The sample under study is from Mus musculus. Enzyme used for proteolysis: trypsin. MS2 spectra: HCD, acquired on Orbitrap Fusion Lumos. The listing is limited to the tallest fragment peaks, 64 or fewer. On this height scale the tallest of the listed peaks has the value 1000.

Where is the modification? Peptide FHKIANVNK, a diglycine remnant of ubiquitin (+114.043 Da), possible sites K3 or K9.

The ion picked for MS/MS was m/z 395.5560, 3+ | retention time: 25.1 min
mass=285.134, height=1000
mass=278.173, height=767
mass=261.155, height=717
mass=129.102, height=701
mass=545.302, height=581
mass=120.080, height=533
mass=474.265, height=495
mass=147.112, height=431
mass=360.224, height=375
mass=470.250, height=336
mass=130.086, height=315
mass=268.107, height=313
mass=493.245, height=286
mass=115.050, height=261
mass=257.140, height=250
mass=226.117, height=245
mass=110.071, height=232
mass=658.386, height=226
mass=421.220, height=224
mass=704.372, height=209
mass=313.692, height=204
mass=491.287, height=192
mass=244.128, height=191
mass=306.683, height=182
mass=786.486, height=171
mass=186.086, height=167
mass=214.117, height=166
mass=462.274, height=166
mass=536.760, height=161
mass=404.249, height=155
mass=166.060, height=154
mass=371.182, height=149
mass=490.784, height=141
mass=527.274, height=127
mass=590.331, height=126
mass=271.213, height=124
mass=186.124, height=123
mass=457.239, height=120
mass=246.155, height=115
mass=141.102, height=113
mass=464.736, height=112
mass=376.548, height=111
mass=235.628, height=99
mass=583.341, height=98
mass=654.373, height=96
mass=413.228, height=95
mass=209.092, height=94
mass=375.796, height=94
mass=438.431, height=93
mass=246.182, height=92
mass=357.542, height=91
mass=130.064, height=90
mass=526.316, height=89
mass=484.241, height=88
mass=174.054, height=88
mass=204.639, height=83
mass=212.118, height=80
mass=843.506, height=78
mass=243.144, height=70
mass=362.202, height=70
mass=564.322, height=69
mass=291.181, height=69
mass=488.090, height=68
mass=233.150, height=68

site: K3 | peptide: FHK[GG]IANVNK. y1 at 147.112, y3 at 360.224 and y5 at 545.302 can be matched with the modification on K3, but not with it on K9.

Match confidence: almost certain, 99%
Interpreted peaks:
- 285.134: b2
- 261.155: y2
- 129.102: y1-H2O
- 545.302: y5
- 120.080: imm F
- 474.265: y4
- 147.112: y1
- 360.224: y3
- 130.086: y1-NH3
- 257.140: a2
- 110.071: imm H
- 658.386: y6
- 244.128: y2-NH3
- 186.086: int AN
- 214.117: int NV
- 527.274: b3
- 186.124: int NV-CO
- 457.239: y4-NH3
- 243.144: y2-H2O
- 564.322: int HK[GG]IA